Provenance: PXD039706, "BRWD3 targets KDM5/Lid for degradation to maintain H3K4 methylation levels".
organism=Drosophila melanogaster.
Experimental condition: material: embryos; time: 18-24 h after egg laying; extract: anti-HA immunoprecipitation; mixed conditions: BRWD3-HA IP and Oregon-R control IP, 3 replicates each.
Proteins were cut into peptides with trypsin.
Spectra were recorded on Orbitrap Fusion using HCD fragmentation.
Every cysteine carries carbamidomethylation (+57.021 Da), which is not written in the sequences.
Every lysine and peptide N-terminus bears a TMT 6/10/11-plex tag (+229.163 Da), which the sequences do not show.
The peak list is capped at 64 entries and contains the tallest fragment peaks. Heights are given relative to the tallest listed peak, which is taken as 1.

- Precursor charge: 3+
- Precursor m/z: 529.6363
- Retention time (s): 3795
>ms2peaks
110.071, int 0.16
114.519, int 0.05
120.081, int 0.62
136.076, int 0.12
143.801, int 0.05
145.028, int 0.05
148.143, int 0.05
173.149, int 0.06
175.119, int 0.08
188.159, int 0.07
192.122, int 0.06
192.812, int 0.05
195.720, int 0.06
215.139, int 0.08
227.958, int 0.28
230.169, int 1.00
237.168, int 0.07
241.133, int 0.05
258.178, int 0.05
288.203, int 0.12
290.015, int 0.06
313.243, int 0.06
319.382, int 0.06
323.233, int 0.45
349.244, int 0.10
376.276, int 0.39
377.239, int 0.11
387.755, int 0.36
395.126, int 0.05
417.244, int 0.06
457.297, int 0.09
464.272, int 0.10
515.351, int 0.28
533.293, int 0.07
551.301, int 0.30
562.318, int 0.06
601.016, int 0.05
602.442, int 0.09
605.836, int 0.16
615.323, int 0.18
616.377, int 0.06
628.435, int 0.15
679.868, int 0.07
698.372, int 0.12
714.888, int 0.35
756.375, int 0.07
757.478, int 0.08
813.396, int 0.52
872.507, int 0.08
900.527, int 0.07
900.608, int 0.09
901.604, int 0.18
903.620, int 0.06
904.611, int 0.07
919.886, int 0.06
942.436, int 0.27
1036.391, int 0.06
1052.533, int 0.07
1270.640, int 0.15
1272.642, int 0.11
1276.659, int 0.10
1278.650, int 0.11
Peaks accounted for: 230.17 [intact tag], 120.08 [Imm-F], 813.40 [b5], 323.23 [y3^2], 376.28 [y1], 387.76 [y4^2], 551.30 [b3], 515.35 [y2-17], 942.44 [b6], 605.84 [y8^2], 628.44 [y3-17], 698.37 [b4], 377.24 [b1], 464.27 [b2], 349.24 [a1], 757.48 [y4-17], 872.51 [y5-17], 533.29 [b3-18], 562.32 [y7^2], 258.18 [y2-17^2]
Matches:
  FSSFDEIRK, 0.99
Calculated monoisotopic mass: 1585.8870 Da; Precursor mass error: +0.1 ppm; Bonds covered: 7 of 8; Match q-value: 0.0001; Precursor neutral mass: 1585.887 Da